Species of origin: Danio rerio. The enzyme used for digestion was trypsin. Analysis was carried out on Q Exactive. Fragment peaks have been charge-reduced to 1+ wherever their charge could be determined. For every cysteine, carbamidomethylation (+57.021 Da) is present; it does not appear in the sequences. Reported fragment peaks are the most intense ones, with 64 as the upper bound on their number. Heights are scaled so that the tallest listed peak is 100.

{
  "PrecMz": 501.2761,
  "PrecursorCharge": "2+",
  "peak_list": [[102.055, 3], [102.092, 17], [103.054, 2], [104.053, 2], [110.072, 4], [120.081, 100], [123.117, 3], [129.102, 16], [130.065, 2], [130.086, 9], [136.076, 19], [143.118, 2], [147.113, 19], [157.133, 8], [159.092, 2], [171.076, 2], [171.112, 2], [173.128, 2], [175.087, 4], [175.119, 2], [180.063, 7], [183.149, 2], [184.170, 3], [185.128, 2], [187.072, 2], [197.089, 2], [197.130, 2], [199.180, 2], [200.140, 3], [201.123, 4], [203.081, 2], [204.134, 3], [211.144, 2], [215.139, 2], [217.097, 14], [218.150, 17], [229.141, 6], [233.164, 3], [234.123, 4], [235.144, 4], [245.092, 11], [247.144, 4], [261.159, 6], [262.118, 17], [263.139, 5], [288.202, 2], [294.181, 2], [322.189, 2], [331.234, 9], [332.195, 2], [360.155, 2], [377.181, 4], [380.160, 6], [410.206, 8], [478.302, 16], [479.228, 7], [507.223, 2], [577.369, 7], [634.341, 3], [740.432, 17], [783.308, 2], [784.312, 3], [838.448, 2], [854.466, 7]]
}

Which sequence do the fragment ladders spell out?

Charge 2+ and m/z 501.2761 put the neutral mass of the precursor at 1000.538 Da.

Take water plus a proton (19.018) as the start and read the y series from the C-terminus:
y1 147.113: +128.095 = K
y2 218.150: +71.037 = A
y3 331.234: +113.084 = L/I
y4 478.302: +147.068 = F
y5 577.369: +99.067 = V
y6 740.432: +163.063 = Y
Last y ion to MH+: 261.11 = perhaps F + N (order unknown)

These steps get as far as [261.11 Da]YVFLAK, leaving the gaps open. Leu and Ile weigh the same, so both are written L.

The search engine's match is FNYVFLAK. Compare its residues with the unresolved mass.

FN accounts for the 261.11 gap (calc. 261.111).
The whole peptide comes to 1000.538 Da, against 1000.538 measured.

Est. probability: 0.99
Fragment annotation: imm F 120.081, y1-H2O+ 129.102, y1-NH3+ 130.086, imm Y 136.076, y1+ 147.113, int LA-CO 157.133, int LA 185.128, y2-H2O+ 200.140, y2-NH3+ 201.123, y2+ 218.150, int FL-CO 233.164, a2+ 234.123, int YV-CO 235.144, b2-NH3+ 245.092, int VF 247.144, int FL 261.159, b2+ 262.118, int YV 263.139, y3+ 331.234, int FLA 332.195, int NYV 377.181, int YVF 410.206, y4+ 478.302, b4-NH3+ 507.223, y5+ 577.369, y6+ 740.432